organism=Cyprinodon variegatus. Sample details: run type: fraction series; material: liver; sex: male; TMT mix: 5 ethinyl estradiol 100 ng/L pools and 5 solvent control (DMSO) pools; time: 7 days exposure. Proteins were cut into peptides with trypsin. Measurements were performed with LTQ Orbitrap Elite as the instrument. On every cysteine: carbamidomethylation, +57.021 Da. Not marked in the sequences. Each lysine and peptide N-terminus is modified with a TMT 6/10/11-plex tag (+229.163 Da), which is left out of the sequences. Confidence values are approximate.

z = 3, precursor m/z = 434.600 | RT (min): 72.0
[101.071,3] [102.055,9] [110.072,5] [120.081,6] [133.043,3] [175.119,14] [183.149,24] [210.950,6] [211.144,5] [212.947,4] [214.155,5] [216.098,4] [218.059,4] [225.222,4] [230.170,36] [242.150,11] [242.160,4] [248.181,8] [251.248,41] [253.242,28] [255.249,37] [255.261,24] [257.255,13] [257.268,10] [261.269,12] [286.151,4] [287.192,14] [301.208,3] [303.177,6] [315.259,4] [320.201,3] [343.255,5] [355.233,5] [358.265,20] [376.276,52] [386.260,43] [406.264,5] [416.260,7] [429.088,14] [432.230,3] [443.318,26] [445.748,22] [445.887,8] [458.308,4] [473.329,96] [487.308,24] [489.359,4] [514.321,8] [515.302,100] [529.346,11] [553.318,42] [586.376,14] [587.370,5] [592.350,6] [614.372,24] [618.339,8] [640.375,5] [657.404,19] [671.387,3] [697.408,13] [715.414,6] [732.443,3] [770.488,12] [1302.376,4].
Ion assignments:
E immonium: 102.055
int(TN): 216.098
intact tag: 230.170
b1: 287.192
a2: 358.265
y1: 376.276
b2: 386.260
y2: 473.329
a3: 487.308
b3: 515.302
a4: 586.376
y3: 587.370
b4: 614.372
y4-NH3: 671.387
b5-H2O: 697.408
b5: 715.414
Proposed sequence: GVEVTNPK
Posterior probability: 99%
Modifications: only the fixed ones
Elemental formula: C52[13C]8H102N12[15N]2O17
Calculated monoisotopic mass: 1300.7756 Da
Cleavages seen: 7 of 7
Residues the ladder does not order: none